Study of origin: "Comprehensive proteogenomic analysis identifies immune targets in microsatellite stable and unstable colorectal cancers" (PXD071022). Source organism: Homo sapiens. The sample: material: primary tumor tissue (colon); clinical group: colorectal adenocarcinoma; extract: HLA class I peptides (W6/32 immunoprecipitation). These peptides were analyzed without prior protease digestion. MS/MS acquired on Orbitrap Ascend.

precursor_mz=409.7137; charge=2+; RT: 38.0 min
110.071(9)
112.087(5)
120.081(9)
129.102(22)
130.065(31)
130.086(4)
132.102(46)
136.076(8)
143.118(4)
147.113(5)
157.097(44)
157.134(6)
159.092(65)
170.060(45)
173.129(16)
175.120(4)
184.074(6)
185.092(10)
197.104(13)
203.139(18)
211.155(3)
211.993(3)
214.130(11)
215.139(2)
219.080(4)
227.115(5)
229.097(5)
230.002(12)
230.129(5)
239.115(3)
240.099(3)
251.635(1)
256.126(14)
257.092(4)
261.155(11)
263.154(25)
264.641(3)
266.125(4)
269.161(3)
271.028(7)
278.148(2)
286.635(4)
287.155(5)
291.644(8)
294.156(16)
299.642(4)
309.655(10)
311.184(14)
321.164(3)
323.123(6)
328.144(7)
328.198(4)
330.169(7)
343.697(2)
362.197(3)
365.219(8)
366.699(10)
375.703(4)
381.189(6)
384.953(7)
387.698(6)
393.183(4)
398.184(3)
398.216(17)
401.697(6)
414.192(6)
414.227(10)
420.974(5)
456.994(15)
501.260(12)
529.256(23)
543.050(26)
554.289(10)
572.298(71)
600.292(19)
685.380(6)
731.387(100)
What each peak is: 132.102 is y1; 203.139 is y2; 731.387 is y7; 185.092 is b2; 398.216 is b4; 529.256 is b5; 381.189 is b4-NH3; 256.126 is b5-H2O^2; 299.642 is b6-H2O^2; 157.097 is a2; 501.260 is a5; 311.184 is PGR internal; 600.292 is PGRMSA internal; 112.087 is immonium R-NH3
Best candidate: SPGRMSAL, 95%
Molecular formula: C33H59N11O11S; Precursor mass error: +1.5 ppm; Backbone bonds with an ion: 6 of 7; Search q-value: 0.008; Observed mass: 817.413 Da